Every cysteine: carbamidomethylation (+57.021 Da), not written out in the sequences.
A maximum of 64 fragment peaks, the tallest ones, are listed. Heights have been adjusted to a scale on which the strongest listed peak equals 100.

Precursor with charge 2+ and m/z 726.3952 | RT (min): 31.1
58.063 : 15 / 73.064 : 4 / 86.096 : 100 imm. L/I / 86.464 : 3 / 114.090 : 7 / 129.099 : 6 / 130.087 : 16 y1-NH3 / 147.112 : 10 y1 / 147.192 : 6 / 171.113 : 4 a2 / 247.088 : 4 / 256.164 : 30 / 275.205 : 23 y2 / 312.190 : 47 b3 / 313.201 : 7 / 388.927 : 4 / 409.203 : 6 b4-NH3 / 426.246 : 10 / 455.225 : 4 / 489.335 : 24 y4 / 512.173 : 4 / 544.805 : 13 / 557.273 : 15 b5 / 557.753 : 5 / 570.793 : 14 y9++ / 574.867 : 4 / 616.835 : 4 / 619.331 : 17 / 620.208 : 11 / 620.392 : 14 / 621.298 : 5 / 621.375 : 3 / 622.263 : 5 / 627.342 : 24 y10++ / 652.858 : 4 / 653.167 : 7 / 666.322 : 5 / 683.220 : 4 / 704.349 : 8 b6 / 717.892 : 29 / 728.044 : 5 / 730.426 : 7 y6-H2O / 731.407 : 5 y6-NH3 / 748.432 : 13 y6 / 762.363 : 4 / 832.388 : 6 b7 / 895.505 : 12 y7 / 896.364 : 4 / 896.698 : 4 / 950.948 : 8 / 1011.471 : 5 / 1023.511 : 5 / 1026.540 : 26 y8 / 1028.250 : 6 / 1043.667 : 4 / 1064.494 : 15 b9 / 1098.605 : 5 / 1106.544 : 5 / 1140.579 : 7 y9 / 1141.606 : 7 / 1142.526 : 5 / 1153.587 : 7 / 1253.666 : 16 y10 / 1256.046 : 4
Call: [+27.9949]-GILNMFQMTIKK [90%]
Chemical formula: C65H110N16O17S2
Matched intensity: 56%
Backbone bonds with an ion: 10 of 11
Observed mass: 1450.776 Da
Residues the ladder does not order: G1-I2

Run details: The proteins were cleaved with trypsin. Fragmentation method: CID.